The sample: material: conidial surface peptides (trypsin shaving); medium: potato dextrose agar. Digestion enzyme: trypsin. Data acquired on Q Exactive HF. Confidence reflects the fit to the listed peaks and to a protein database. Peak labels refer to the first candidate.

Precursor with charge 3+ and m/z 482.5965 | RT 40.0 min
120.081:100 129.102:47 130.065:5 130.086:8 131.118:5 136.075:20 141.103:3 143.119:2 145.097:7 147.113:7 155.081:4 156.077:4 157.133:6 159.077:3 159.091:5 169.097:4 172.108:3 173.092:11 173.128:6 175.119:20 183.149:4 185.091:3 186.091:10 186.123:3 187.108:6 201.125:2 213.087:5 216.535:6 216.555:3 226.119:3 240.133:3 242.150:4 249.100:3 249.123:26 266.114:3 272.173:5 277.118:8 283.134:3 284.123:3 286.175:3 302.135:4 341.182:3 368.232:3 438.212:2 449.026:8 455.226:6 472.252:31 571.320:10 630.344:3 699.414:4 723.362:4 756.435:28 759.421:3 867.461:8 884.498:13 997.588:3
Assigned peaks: 120.081 (immonium F), 141.103 (internal-PA-CO), 145.097 (internal-TA-CO), 155.081 (internal-TA-H2O), 169.097 (internal-PA), 173.092 (internal-TA), 175.119 (y_1+), 186.123 (internal-GK), 242.150 (internal-IQ), 249.123 (a_2+), 277.118 (b_2+), 284.123 (internal-ETA-H2O), 286.175 (internal-TAI), 302.135 (internal-ETA), 455.226 (y_4-NH3+), 472.252 (y_4+), 571.320 (y_5+), 699.414 (y_6+), 756.435 (y_7+), 867.461 (y_8-NH3+), 884.498 (y_8+), 997.588 (y_9+)
Candidates, best first:
1) FETAIQGKVPAER (0.99)
PTMs: none
Matched intensity: 59%
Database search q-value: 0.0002
From protein: Hydrophobic surface binding protein A-domain-containing protein (ALT_0314, A0AAN6BRX2)
Residues: 139-151
Order not shown by the fragments: F1-E2, T3-A4, P10-E12